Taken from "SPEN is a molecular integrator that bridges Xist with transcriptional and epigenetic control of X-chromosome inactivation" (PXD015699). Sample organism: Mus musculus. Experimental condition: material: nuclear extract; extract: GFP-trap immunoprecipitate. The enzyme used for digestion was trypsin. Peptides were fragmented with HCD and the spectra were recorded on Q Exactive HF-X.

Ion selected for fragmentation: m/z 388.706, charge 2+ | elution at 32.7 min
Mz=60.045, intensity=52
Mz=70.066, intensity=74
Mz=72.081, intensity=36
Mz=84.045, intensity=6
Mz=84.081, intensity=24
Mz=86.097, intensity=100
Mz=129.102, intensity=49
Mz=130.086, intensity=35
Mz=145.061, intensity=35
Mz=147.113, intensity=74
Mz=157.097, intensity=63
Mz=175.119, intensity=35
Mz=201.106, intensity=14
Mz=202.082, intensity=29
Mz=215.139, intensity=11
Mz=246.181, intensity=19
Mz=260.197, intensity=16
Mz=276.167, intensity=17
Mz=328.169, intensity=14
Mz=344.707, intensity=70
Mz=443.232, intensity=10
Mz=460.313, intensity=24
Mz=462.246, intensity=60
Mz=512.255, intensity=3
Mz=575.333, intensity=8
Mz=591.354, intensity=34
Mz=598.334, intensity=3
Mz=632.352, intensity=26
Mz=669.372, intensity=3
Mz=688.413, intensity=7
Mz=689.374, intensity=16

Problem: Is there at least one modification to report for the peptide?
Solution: No reportable modification.

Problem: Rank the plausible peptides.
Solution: SGGLWTR
Confidence: confident
Not ruled out: n/a

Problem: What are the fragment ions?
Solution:
- a_1, 60.045
- immonium L/I, 86.097
- b_2, 145.061
- y_1, 175.119
- b_3, 202.082
- y_2, 276.167
- y_3, 462.246
- y_4, 575.333
- y_5, 632.352
- y_6, 689.374